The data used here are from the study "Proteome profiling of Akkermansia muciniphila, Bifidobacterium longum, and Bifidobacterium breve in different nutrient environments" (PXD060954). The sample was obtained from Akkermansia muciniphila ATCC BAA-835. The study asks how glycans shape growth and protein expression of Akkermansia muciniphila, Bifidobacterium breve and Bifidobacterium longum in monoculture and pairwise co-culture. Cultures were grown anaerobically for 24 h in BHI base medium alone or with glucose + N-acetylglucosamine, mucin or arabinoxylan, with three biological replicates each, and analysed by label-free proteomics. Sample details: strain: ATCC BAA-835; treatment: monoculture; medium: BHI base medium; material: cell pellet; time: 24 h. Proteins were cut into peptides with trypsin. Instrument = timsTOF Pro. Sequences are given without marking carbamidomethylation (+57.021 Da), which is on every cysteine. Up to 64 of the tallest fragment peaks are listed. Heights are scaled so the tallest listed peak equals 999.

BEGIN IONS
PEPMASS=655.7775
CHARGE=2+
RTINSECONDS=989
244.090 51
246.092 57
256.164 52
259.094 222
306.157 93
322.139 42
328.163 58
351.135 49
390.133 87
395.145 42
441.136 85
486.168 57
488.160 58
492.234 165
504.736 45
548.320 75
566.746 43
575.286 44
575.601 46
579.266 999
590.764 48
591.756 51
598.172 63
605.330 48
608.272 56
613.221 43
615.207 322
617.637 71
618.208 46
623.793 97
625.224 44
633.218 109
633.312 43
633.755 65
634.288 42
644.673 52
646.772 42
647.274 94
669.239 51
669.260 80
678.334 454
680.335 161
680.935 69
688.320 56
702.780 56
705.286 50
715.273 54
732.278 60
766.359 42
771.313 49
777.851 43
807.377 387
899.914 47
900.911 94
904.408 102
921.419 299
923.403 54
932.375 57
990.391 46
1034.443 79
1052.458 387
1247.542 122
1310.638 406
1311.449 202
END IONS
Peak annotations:
244.090  internal NE
259.094  b2
306.157  y2
390.133  b3
492.234  y3
579.266  y4
615.207  b5-18
633.218  b5
646.772  p-18^2+
678.334  y5
732.278  b6
807.377  y6
921.419  y7
1034.443  y8-18
1052.458  y8
Putative peptide: EEMNEVSWMR
Certainty: very high
Elemental formula: C54H83N15O19S2
Cleavages seen: 7 of 9
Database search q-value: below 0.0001
Neutral mass: 1309.540 Da
Order not shown by the fragments: M9-R10